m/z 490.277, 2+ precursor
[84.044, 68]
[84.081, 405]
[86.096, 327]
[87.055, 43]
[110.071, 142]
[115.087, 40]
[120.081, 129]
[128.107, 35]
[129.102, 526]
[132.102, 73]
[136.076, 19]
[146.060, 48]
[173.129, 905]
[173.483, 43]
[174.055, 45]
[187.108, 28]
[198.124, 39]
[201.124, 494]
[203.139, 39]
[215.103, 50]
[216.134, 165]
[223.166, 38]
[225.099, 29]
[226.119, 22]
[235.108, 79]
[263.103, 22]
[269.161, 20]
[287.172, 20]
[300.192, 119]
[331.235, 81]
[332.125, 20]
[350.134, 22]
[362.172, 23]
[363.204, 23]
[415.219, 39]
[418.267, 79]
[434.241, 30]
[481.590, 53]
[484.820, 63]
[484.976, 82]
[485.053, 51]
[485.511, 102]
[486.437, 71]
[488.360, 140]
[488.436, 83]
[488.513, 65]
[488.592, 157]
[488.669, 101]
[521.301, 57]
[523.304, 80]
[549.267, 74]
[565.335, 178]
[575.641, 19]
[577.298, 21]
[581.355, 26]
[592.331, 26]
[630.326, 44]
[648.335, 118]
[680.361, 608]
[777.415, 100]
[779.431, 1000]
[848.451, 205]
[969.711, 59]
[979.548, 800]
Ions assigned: imm K-NH3 = 84.08; imm L/I = 86.10; imm F = 120.08; y1+ = 132.10; a2+ = 173.13; VD-CO internal = 187.11; SK-H2O internal = 198.12; b2+ = 201.12; y2+ = 203.14; VD internal = 215.10; SK internal = 216.13; FS internal = 235.11; DF internal = 263.10; SKA-H2O internal = 269.16; SKA internal = 287.17; b3+ = 300.19; y3+ = 331.24; DFS-H2O internal = 332.13; DFS internal = 350.13; VDF internal = 362.17; FSK internal = 363.20; b4+ = 415.22; y4+ = 418.27; FSKA internal = 434.24; y5+ = 565.34; y6+ = 680.36; b7+ = 777.42; y7+ = 779.43; b8+ = 848.45; prec+ = 979.55
Peptide: SLVDFSKAL
Estimated probability: 99%
Intensity explained: 70%; From protein: Hydroxyacyl-coenzyme A dehydrogenase, mitochondrial (HADH, Q16836); Protein positions: 196-204; Measured neutral mass: 978.539 Da; Residues the ladder does not order: S1-L2

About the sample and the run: The sample analysed here came from Homo sapiens. Sample conditions: run type: fraction series; strain: SK-N-MC expressing HLA-A*02:01; material: cells; health: Ewing sarcoma; treatment: untreated; extract: HLA class I peptides (bb7.2 immunoprecipitation); fraction: 6. No protease step here; the peptides were measured undigested. Note that the instrument was Orbitrap Fusion.